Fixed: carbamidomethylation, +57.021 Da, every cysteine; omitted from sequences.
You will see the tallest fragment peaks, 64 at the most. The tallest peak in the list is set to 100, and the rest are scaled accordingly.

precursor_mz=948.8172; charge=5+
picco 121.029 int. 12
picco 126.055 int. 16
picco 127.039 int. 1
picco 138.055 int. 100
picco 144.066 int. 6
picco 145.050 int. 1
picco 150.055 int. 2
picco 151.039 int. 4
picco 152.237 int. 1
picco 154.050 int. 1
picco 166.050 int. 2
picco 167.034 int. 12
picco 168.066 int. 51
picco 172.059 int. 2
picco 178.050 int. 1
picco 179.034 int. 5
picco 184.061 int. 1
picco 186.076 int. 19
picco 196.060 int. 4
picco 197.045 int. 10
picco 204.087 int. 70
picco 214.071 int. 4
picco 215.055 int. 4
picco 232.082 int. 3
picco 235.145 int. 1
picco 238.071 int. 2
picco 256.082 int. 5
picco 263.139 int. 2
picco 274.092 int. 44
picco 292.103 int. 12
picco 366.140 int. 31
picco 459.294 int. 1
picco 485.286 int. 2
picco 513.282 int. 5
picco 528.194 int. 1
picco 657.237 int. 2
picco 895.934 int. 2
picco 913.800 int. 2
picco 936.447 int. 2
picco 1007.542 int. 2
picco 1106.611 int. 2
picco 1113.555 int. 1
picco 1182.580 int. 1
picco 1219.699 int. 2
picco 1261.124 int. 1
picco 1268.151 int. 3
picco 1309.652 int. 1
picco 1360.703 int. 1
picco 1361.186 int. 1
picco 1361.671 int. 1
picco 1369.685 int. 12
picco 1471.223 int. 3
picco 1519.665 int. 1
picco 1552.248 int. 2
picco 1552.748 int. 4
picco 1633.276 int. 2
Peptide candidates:
1) VYIHPFHLVIHN[Glycan:HexNAc4Hex5NeuAc2]ESTCEQLAK - 0.90
PTMs: an N-glycan of composition HexNAc4Hex5NeuAc2 on N12 | Molecular formula: C199H311N37O93S | Theoretical neutral mass: 4739.0465 Da | Matched intensity: 78% | Bond coverage: 7 of 20 | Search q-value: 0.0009 | Protein: Angiotensinogen (AGT, P01019) | Residues: 27-47 | Species: Homo sapiens | Residues whose order the peaks leave open: V1-Y2, I3-H4, P5-L8, H11-E13, S14-E17, Q18-K21
Peaks accounted for:
138.055: ox HexNAc fragment
144.066: ox HexNAc fragment
168.066: ox HexNAc-2H2O
186.076: ox HexNAc-H2O
204.087: ox HexNAc
235.145: a_2+
263.139: b_2+
274.092: ox NeuAc-H2O
292.103: ox NeuAc
366.140: ox HexHexNAc
459.294: y_4+
485.286: a_4+
513.282: b_4+
528.194: ox Hex2HexNAc
657.237: ox HexHexNAcNeuAc
936.447: y_8+
1007.542: b_8+
1106.611: b_9+
1219.699: b_10+
1268.151: Y0++
1369.685: Y1++
1471.223: Y2++
1552.248: Y3++
1552.748: Y3++ iso1
1633.276: Y4++

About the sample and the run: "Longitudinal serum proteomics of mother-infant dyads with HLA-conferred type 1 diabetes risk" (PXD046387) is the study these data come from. The sample under study is from Homo sapiens. Serum diluted in 8 M urea, reduced (DTT), alkylated (IAA), trypsin digested, SepPak desalted; 500 ng on EASY-nLC 1200 with 40 cm C18 column, Q Exactive HF, data-dependent top-15 HCD. Sample conditions: material: serum; clinical group: HLA-conferred type 1 diabetes risk; time: time of delivery. Proteolysis was carried out with trypsin. Setup: Q Exactive HF, HCD.